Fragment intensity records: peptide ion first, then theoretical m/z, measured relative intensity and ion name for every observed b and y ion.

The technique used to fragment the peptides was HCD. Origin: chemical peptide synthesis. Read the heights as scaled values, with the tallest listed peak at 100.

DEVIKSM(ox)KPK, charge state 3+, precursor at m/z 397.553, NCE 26
<pre>
	(147.1128 12) [y(1)]
	(244.1656 9) [y(2)]
	(245.0768 50) [b(2)]
	(303.6676 5) [y(5)^2+]
	(367.7151 28) [y(6)^2+]
	(424.2571 51) [y(7)^2+]
	(473.7914 100) [y(8)^2+]
	(538.3126 7) [y(9)^2+]
	(606.3279 18) [y(5)]
	(734.4229 21) [y(6)]
</pre>

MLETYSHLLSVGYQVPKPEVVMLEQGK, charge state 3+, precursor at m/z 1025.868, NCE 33
<pre>
	(147.1128 20) [y(1)]
	(204.1343 46) [y(2)]
	(245.1318 39) [b(2)]
	(332.1928 34) [y(3)]
	(374.1744 24) [b(3)]
	(461.2354 25) [y(4)]
	(475.2221 13) [b(4)]
	(565.2997 20) [y(10)^2+]
	(574.3195 23) [y(5)]
	(666.3369 9) [b(12)^2+]
	(677.8736 12) [y(12)^2+]
	(705.3600 40) [y(6)]
	(804.4284 34) [y(7)]
	(862.3763 37) [b(7)]
	(901.4795 11) [y(16)^2+]
	(903.4968 16) [y(8)]
	(975.4604 56) [b(8)]
	(994.5297 19) [y(18)^2+]
	(1087.0536 8) [b(19)^2+]
	(1088.5444 55) [b(9)]
	(1129.5922 100) [y(10)]
	(1175.5765 22) [b(10)]
	(1251.6422 9) [b(22)^2+]
	(1257.6871 38) [y(11)]
	(1274.6449 17) [b(11)]
	(1331.6664 27) [b(12)]
	(1354.7399 81) [y(12)]
	(1453.8083 11) [y(13)]
	(1494.7297 20) [b(13)]
	(1622.7883 22) [b(14)]
	(1721.8567 22) [b(15)]
</pre>

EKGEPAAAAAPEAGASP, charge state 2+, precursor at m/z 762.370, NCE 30
<pre>
	(116.0706 63) [y(1)]
	(203.1026 100) [y(2)]
	(258.1448 5) [b(2)]
	(315.1663 3) [b(3)]
	(402.1983 4) [y(5)]
	(413.2087 3) [b(9)^2+]
	(444.2089 19) [b(4)]
	(448.7273 4) [b(10)^2+]
	(541.2617 3) [b(5)]
	(561.7749 13) [b(12)^2+]
	(597.2935 12) [b(13)^2+]
	(612.2988 9) [b(6)]
	(625.8042 68) [b(14)^2+]
	(628.2937 30) [y(7)]
	(661.3228 30) [b(15)^2+]
	(683.3359 19) [b(7)]
	(699.3308 10) [y(8)]
	(704.8388 14) [b(16)^2+]
	(754.3730 15) [b(8)]
	(770.3679 4) [y(9)]
	(825.4101 23) [b(9)]
	(841.4050 3) [y(10)]
	(896.4472 72) [b(10)]
	(1080.5320 3) [y(13)]
	(1122.5426 13) [b(12)]
	(1193.5797 15) [b(13)]
	(1250.6012 10) [b(14)]
	(1321.6383 34) [b(15)]
	(1408.6703 17) [b(16)]
</pre>

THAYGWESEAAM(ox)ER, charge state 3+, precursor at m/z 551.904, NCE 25
<pre>
	(175.1190 4) [y(1)]
	(226.1021 1) [y(3)^2+]
	(239.1139 9) [b(2)]
	(261.6207 6) [y(4)^2+]
	(297.1392 14) [y(5)^2+]
	(304.1616 9) [y(2)]
	(310.1510 7) [b(3)]
	(358.6612 22) [b(6)^2+]
	(361.6605 3) [y(6)^2+]
	(405.1765 20) [y(7)^2+]
	(423.1825 17) [b(7)^2+]
	(451.1969 21) [y(3)]
	(466.6985 11) [b(8)^2+]
	(469.6978 2) [y(8)^2+]
	(473.2143 8) [b(4)]
	(522.2341 61) [y(4)]
	(530.2358 16) [b(5)]
	(531.2198 8) [b(9)^2+]
	(562.7375 1) [y(9)^2+]
	(566.7383 6) [b(10)^2+]
	(593.2712 100) [y(5)]
	(602.2569 2) [b(11)^2+]
	(675.7746 1) [b(12)^2+]
	(708.2985 1) [y(12)^2+]
	(716.3151 48) [b(6)]
	(722.3138 28) [y(6)]
	(809.3458 49) [y(7)]
	(845.3577 40) [b(7)]
	(932.3897 10) [b(8)]
	(938.3884 5) [y(8)]
	(1061.4323 8) [b(9)]
	(1132.4694 2) [b(10)]
	(1203.5065 1) [b(11)]
</pre>

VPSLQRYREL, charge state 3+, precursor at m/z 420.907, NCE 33
<pre>
	(132.1019 2) [y(1)]
	(197.1284 2) [b(2)]
	(261.1445 1) [y(2)]
	(368.7086 1) [y(5)^2+]
	(417.2456 1) [y(3)]
	(432.7379 5) [y(6)^2+]
	(489.2800 11) [y(7)^2+]
	(532.7960 90) [y(8)^2+]
	(565.3093 1) [b(9)^2+]
	(580.3090 4) [y(4)]
	(581.3224 100) [y(9)^2+]
	(736.4100 1) [y(5)]
	(864.4686 1) [y(6)]
	(1064.5847 1) [y(8)]
</pre>

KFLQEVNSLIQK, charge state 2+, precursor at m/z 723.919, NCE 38
<pre>
	(147.1128 77) [y(1)]
	(275.1714 100) [y(2)]
	(276.1707 46) [b(2)]
	(388.2554 75) [y(3)]
	(389.2547 41) [b(3)]
	(473.7533 29) [b(8)^2+]
	(501.3395 24) [y(4)]
	(517.3133 17) [b(4)]
	(588.3715 36) [y(5)]
	(646.3559 41) [b(5)]
	(702.4145 49) [y(6)]
	(745.4243 52) [b(6)]
	(801.4828 35) [y(7)]
	(859.4672 41) [b(7)]
	(930.5255 40) [y(8)]
	(946.4993 81) [b(8)]
	(1058.5841 29) [y(9)]
	(1059.5834 75) [b(9)]
	(1171.6681 33) [y(10)]
	(1172.6674 34) [b(10)]
	(1318.7366 19) [y(11)]
</pre>

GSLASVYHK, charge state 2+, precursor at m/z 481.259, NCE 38
<pre>
	(145.0608 13) [b(2)]
	(147.1128 16) [y(1)]
	(258.1448 22) [b(3)]
	(273.6554 1) [y(4)^2+]
	(284.1717 100) [y(2)]
	(317.1714 3) [y(5)^2+]
	(329.1819 3) [b(4)]
	(352.6899 2) [y(6)^2+]
	(409.2320 2) [y(7)^2+]
	(416.2140 1) [b(5)]
	(447.2350 46) [y(3)]
	(546.3035 14) [y(4)]
	(633.3355 55) [y(5)]
	(704.3726 64) [y(6)]
	(815.4046 1) [b(8)]
	(817.4567 8) [y(7)]
</pre>

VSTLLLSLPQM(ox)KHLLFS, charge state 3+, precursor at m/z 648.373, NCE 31
<pre>
	(106.0499 2) [y(1)]
	(187.1077 49) [b(2)]
	(253.1183 36) [y(2)]
	(288.1554 18) [b(3)]
	(366.2024 5) [y(3)]
	(401.2395 16) [b(4)]
	(479.2864 2) [y(4)]
	(514.3235 10) [b(5)]
	(558.7972 100) [y(9)^2+]
	(615.3392 21) [y(10)^2+]
	(616.3453 15) [y(5)]
	(658.8552 47) [y(11)^2+]
	(715.3972 68) [y(12)^2+]
	(744.4403 12) [y(6)]
	(771.9393 68) [y(13)^2+]
	(828.4813 20) [y(14)^2+]
	(879.0051 23) [y(15)^2+]
	(891.4757 8) [y(7)]
	(922.5211 28) [y(16)^2+]
	(1116.5870 74) [y(9)]
	(1229.6711 5) [y(10)]
	(1316.7031 14) [y(11)]
	(1429.7872 2) [y(12)]
</pre>

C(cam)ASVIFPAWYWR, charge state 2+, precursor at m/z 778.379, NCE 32
<pre>
	(175.1190 8) [y(1)]
	(232.0750 38) [b(2)]
	(319.1071 45) [b(3)]
	(361.1983 5) [y(2)]
	(418.1755 14) [b(4)]
	(439.7190 2) [y(6)^2+]
	(513.2532 5) [y(7)^2+]
	(524.2616 6) [y(3)]
	(531.2595 3) [b(5)]
	(710.3409 5) [y(4)]
	(781.3780 5) [y(5)]
	(878.4308 100) [y(6)]
	(1025.4991 92) [y(7)]
	(1138.5833 76) [y(8)]
	(1237.6517 18) [y(9)]
	(1324.6837 40) [y(10)]
	(1395.7208 3) [y(11)]
</pre>

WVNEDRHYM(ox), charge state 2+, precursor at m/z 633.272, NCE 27
<pre>
	(166.0532 44) [y(1)]
	(286.1550 21) [b(2)]
	(329.1166 20) [y(2)]
	(400.1979 8) [b(3)]
	(469.2174 13) [b(7)^2+]
	(490.6982 30) [y(7)^2+]
	(540.2324 24) [y(8)^2+]
	(550.7490 22) [b(8)^2+]
	(622.2766 13) [y(4)]
	(644.2675 5) [b(5)]
	(737.3035 11) [y(5)]
	(800.3686 8) [b(6)]
	(866.3461 17) [y(6)]
	(937.4275 28) [b(7)]
	(980.3890 100) [y(7)]
	(1079.4575 23) [y(8)]
	(1100.4908 13) [b(8)]
</pre>

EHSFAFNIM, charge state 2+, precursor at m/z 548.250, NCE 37
<pre>
	(150.0583 100) [y(1)]
	(263.1424 26) [y(2)]
	(267.1088 72) [b(2)]
	(354.1408 34) [b(3)]
	(572.2463 83) [b(5)]
	(719.3148 55) [b(6)]
	(833.3577 56) [b(7)]
</pre>

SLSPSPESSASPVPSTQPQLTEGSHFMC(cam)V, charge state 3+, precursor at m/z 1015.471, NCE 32
<pre>
	(201.1234 79) [b(2)]
	(278.1169 42) [y(2)]
	(288.1554 29) [b(3)]
	(693.2847 24) [y(5)]
	(703.3156 23) [y(12)^2+]
	(837.3382 29) [y(7)]
	(909.9111 21) [y(16)^2+]
	(966.3808 14) [y(8)]
	(1067.4285 32) [y(9)]
	(1180.5126 25) [y(10)]
	(1226.5900 18) [b(13)]
	(1405.6239 100) [y(12)]
	(1818.8149 16) [y(16)]
</pre>

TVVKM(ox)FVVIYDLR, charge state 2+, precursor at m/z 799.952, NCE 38
<pre>
	(175.1190 24) [y(1)]
	(201.1234 53) [b(2)]
	(288.2030 100) [y(2)]
	(300.1918 5) [b(3)]
	(403.2299 4) [y(3)]
	(428.2867 2) [b(4)]
	(566.2933 6) [y(4)]
	(575.3221 2) [b(5)]
	(679.3774 12) [y(5)]
	(778.4457 23) [y(6)]
	(877.5142 18) [y(7)]
	(1024.5826 35) [y(8)]
	(1171.6180 5) [y(9)]
	(1299.7130 2) [y(10)]
</pre>

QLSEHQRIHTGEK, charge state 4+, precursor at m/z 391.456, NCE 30
<pre>
	(147.1128 53) [y(1)]
	(217.6159 12) [y(4)^2+]
	(276.1554 7) [y(2)]
	(286.1454 8) [y(5)^2+]
	(333.1768 26) [y(3)]
	(369.2002 51) [y(9)^3+]
	(412.2144 10) [y(10)^3+]
	(420.7379 18) [y(7)^2+]
	(434.2245 42) [y(4)]
	(441.2251 100) [y(11)^3+]
	(472.9041 13) [b(12)^3+]
	(478.9198 13) [y(12)^3+]
	(484.7672 46) [y(8)^2+]
	(553.2967 62) [y(9)^2+]
	(571.2834 11) [y(5)]
	(617.8180 21) [y(10)^2+]
	(661.3340 27) [y(11)^2+]
</pre>